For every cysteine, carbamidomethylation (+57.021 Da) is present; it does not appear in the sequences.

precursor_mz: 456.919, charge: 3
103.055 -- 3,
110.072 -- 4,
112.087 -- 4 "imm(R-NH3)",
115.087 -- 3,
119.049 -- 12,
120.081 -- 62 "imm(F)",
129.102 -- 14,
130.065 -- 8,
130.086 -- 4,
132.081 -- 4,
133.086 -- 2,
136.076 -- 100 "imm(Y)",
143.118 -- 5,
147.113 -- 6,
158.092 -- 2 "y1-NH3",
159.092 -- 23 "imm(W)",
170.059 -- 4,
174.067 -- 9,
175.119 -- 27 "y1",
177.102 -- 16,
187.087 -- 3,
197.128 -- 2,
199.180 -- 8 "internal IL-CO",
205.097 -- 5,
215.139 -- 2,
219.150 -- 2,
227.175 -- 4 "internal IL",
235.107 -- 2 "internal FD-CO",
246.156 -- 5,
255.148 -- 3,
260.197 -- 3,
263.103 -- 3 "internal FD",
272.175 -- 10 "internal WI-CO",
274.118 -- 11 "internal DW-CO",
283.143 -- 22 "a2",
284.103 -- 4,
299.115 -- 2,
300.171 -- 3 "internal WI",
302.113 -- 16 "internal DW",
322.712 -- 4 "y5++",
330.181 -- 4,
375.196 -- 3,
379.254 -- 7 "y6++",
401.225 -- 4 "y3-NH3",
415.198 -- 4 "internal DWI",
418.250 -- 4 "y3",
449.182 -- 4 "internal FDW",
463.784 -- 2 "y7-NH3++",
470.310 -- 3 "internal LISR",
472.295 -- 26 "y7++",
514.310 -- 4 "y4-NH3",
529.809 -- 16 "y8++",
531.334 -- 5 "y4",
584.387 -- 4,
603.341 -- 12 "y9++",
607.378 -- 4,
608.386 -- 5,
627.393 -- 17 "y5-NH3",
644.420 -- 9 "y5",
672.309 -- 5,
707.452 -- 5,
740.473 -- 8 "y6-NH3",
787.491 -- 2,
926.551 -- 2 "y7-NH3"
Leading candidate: YFDWILISRR
ID confidence: firm
Modifications: none | Molecular formula: C66H97N17O15 | Calculated monoisotopic mass: 1367.7350 Da | Intensity explained: 73% | Source protein: Phosphatidylinositol-3-phosphatase SAC1 (SACM1L, Q9NTJ5) | Taxon: Homo sapiens | Measured neutral mass: 1367.735 Da | Stretches of unproven order: S8-R9

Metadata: Sample from Homo sapiens. Sample conditions: material: primary fibroblasts; treatment: untreated control; extract: cytoplasmic fraction; method: LC-MS/MS data-dependent, Q Exactive, label-free. Proteolysis was carried out with trypsin. MS/MS fragmentation: HCD.